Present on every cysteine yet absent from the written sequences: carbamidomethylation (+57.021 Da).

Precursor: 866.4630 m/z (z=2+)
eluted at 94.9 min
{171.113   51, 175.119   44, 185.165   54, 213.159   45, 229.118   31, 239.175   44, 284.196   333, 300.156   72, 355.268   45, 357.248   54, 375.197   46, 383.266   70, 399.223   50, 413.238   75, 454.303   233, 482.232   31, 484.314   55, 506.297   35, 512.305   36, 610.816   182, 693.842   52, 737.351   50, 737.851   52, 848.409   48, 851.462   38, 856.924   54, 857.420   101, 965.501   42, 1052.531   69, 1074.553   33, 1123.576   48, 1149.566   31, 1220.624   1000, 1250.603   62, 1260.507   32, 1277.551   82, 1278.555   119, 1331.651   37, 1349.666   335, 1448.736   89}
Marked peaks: 1220.62: y11, 1349.67: y12, 284.20: b3, 610.82: y11²⁺, 1448.74: y13, 383.27: b4, 1052.53: y9, 484.31: a5, 185.17: int LV-CO, 171.11: b2, 1123.58: y10, 375.20: y3, 213.16: int LV, 355.27: a4, 175.12: y1, 965.50: y8, 851.46: y7, 1331.65: y12-H2O, 512.31: b5, 229.12: int VE
Best candidate: GLLVEPASNSYLLAER [confident]
Calculated mass: 1730.9203 Da; Error: -5.1 ppm; Explained intensity: 67%; Backbone bonds with an ion: 10 of 15; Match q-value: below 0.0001; Taxon: Cricetulus griseus; Order not fixed by the main ion series: G1-L2, S10-L13, A14-E15

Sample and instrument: Sampled organism(s): Cricetulus griseus. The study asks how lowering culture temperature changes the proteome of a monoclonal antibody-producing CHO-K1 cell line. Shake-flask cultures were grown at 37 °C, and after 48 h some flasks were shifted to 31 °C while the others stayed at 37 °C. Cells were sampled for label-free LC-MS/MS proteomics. Sample details: strain: CHO-K1 (monoclonal antibody producing); material: cells; medium: SFM-II; treatment: 37 °C (no shift). Enzyme used for proteolysis: trypsin. Peptides were fragmented with HCD and the spectra were recorded on Orbitrap Eclipse.